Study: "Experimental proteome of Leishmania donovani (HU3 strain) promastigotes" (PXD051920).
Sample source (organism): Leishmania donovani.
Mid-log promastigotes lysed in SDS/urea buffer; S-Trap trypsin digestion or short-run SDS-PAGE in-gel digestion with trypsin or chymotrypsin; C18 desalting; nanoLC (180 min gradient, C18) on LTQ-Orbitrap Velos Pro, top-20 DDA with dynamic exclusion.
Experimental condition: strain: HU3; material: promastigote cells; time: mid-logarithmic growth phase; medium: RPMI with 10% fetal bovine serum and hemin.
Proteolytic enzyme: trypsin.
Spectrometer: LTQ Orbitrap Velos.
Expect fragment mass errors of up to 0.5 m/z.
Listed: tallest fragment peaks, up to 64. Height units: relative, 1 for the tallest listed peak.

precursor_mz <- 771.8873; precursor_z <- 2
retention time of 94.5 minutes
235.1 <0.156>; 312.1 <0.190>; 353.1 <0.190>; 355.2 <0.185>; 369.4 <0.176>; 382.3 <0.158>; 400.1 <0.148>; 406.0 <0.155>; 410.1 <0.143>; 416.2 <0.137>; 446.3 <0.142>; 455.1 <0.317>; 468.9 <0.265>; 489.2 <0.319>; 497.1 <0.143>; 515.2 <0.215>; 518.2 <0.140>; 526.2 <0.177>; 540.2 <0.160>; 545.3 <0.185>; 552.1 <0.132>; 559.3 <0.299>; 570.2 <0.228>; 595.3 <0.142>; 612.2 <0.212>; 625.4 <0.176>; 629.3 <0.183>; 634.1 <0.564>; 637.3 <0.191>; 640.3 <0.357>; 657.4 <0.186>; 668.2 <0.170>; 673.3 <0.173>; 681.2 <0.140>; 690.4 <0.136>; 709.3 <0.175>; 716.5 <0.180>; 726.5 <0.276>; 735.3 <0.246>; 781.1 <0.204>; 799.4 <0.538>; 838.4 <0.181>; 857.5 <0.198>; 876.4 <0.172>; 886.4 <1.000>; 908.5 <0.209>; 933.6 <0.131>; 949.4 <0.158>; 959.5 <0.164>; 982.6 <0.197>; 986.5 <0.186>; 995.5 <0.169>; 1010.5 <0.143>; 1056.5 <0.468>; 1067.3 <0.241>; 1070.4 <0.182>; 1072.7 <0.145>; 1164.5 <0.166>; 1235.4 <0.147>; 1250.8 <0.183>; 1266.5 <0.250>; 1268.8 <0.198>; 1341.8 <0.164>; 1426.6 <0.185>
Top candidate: FEPIGLSNTEE[+14.0157]HR [moderate] / FEPIGLSNTE[+14.0157]EHR [very weak]
Same sequence; the site is what is uncertain.
Fragment annotation, assuming the first: 312.1 is y2, 455.1 is y3, 799.4 is y6, 400.1 is y6++, 886.4 is y7, 1056.5 is y9, 1266.5 is y11, 634.1 is y11++, 657.4 is b6, 959.5 is b9, 668.2 is y5-NH3, 526.2 is b5-H2O, 726.5 is b7-H2O, 1070.4 is b10-H2O